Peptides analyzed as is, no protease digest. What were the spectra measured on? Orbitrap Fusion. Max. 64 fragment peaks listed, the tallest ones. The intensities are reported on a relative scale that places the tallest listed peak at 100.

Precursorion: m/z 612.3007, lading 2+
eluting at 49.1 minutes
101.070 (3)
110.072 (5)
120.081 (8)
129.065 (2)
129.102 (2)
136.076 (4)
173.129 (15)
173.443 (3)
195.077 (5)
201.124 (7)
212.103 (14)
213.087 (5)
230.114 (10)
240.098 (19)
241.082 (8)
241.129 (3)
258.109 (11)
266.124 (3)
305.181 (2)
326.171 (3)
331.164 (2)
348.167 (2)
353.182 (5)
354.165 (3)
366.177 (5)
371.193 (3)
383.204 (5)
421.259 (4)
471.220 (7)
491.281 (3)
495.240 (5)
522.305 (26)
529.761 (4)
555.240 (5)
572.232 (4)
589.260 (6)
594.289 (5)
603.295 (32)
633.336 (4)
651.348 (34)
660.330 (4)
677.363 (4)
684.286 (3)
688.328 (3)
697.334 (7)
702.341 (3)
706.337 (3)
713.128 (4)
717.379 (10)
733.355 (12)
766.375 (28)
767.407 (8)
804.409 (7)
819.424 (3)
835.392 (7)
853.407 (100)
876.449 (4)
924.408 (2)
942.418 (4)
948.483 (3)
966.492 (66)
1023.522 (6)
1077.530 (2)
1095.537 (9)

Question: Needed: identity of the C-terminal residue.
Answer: Phenylalanine, F.

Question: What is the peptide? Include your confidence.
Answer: QEISDETRVF
Confidence in the match: confident

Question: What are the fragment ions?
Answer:
  101.070 a1
  120.081 F immonium
  173.129 int(IS-CO)
  201.124 int(IS)
  230.114 a2
  240.098 b2-H2O
  241.082 b2-NH3
  258.109 b2
  353.182 b3-H2O
  354.165 b3-NH3
  371.193 b3
  421.259 y3
  471.220 b8-H2O²⁺
  522.305 y4
  529.761 b9²⁺
  555.240 b5-H2O
  603.295 precursor-H2O²⁺
  633.336 y5-H2O
  651.348 y5
  684.286 b6-H2O
  766.375 y6
  835.392 y7-H2O
  853.407 y7
  942.418 b8-NH3
  948.483 y8-H2O
  966.492 y8
  1077.530 y9-H2O
  1095.537 y9